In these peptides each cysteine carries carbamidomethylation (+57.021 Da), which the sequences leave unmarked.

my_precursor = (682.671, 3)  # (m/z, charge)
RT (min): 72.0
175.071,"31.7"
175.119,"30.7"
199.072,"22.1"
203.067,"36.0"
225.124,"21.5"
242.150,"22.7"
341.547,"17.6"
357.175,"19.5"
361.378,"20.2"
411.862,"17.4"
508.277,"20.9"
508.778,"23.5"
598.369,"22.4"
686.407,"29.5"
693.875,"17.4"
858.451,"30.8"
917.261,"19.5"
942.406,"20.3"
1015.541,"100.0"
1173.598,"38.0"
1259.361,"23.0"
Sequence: IQDSSENVSAPENTAKVEK (confidence 0.90)
Mods: none
Molecular formula: C84H140N24O35
Monoisotopic mass: 2044.9913 Da
Backbone bonds with an ion: 5 of 18
Source protein: SH3 domain-containing protein (TRIADDRAFT_50721, B3S5Q2)
Measured neutral mass: 2044.991 Da
Annotation:
175.071 → internal SS
203.067 → internal DS
225.124 → b2-NH3
242.150 → b2
357.175 → b3
508.277 → y9++
508.778 → y9++ isotope
693.875 → y13++
942.406 → b9-H2O
1015.541 → y9
1173.598 → y11

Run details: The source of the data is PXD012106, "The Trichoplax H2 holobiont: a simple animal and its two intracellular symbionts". The sample under study is from Trichoplax sp. H2. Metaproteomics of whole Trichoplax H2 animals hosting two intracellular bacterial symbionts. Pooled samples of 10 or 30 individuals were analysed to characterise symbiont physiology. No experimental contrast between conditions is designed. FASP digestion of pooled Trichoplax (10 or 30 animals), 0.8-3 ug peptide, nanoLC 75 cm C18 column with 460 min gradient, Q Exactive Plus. Experimental condition: material: whole animals. Protease used: trypsin. Fragmentation mode: HCD.